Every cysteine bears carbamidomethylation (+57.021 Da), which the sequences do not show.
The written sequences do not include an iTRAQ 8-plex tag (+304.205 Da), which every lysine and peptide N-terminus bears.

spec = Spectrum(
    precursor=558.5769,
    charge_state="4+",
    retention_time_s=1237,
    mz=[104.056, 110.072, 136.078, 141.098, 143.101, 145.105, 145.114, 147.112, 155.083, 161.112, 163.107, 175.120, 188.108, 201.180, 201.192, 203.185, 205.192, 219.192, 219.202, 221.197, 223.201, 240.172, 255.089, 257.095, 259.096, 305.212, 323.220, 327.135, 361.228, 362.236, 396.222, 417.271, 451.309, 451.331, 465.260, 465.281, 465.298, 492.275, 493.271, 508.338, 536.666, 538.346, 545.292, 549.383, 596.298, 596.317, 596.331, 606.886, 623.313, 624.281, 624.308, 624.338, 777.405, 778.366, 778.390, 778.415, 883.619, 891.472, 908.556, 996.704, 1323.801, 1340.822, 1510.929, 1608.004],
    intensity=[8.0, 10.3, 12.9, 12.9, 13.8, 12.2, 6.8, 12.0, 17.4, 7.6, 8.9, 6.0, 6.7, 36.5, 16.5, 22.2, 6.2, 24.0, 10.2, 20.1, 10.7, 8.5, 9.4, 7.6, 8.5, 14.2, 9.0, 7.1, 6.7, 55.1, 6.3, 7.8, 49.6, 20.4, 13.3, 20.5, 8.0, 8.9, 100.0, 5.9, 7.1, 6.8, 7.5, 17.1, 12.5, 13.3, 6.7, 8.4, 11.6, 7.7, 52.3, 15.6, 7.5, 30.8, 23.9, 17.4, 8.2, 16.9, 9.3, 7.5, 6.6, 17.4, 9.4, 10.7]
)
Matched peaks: 493.271 b2 | 362.236 b1 | 624.308 b3 | 778.390 b5 | 465.281 a2 | 1340.822 y6 | 549.383 y4++ | 891.472 b6 | 305.212 intact tag | 596.317 a3 | 1608.004 y9 | 1510.929 y8 | 606.886 y5++ | 883.619 y2 | 996.704 y3 | 536.666 y9+++ | 1323.801 y6-NH3 | 396.222 int PGIQ
Top hit: GMMPGIQDTLKK, 0.99
Monoisotopic mass: 2230.2946 Da | Bonds covered: 10 of 11 | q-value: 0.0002 | Measured neutral mass: 2230.278 Da | Residues whose order the peaks leave open: none

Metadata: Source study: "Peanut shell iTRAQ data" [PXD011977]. This sample is of Arachis hypogaea origin. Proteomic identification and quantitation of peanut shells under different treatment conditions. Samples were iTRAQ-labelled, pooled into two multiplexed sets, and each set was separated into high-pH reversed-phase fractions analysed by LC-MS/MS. Sample conditions: run type: fraction series; material: shell; extract: high-pH reversed-phase peptide fraction; itraq channels: mixed treatment conditions. Digest: trypsin. These spectra were measured on TripleTOF 5600.